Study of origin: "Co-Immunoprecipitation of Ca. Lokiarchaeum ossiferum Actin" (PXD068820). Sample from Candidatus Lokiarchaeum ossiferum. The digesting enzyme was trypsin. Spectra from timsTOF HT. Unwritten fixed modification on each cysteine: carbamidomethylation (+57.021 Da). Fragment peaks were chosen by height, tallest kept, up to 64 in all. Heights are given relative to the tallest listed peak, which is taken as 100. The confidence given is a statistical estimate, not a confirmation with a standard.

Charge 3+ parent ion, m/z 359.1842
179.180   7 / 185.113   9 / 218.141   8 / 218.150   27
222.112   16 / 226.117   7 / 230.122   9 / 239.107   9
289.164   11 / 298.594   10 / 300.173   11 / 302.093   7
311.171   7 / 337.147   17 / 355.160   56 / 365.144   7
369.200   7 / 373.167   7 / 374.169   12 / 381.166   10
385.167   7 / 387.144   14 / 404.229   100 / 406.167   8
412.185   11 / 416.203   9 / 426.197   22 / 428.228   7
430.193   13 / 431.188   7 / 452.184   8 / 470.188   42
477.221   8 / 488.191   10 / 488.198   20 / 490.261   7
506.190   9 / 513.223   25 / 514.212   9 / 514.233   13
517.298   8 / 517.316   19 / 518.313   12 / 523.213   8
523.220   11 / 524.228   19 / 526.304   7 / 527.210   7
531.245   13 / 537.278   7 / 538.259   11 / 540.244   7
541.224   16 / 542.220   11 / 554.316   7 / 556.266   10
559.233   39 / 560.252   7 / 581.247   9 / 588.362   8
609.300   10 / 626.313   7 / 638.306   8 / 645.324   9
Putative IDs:
1. EKDDALWAK | firm, 99%
Formula: C48H74N12O16
Mass error: -3.5 ppm
Explained intensity: 42%
Order taken from the database: E1-D3, A8-K9
Peak labels:
179.180   7 (?) / 185.113   9 (?) / 218.141   8 (?) / 218.150   27 (y2)
222.112   16 (?) / 226.117   7 (?) / 230.122   9 (?) / 239.107   9 (?)
289.164   11 (?) / 298.594   10 (?) / 300.173   11 (?) / 302.093   7 (?)
311.171   7 (?) / 337.147   17 (?) / 355.160   56 (b3-H2O) / 365.144   7 (?)
369.200   7 (?) / 373.167   7 (b3) / 374.169   12 (?) / 381.166   10 (?)
385.167   7 (?) / 387.144   14 (?) / 404.229   100 (y3) / 406.167   8 (?)
412.185   11 (?) / 416.203   9 (?) / 426.197   22 (?) / 428.228   7 (?)
430.193   13 (KDDA internal) / 431.188   7 (?) / 452.184   8 (?) / 470.188   42 (b4-H2O)
477.221   8 (?) / 488.191   10 (?) / 488.198   20 (b4) / 490.261   7 (?)
506.190   9 (?) / 513.223   25 (?) / 514.212   9 (?) / 514.233   13 (?)
517.298   8 (?) / 517.316   19 (y4) / 518.313   12 (?) / 523.213   8 (?)
523.220   11 (?) / 524.228   19 (?) / 526.304   7 (?) / 527.210   7 (?)
531.245   13 (a5) / 537.278   7 (?) / 538.259   11 (?) / 540.244   7 (?)
541.224   16 (b5-H2O) / 542.220   11 (b5-NH3) / 554.316   7 (?) / 556.266   10 (?)
559.233   39 (b5) / 560.252   7 (?) / 581.247   9 (?) / 588.362   8 (y5)
609.300   10 (?) / 626.313   7 (?) / 638.306   8 (?) / 645.324   9 (?)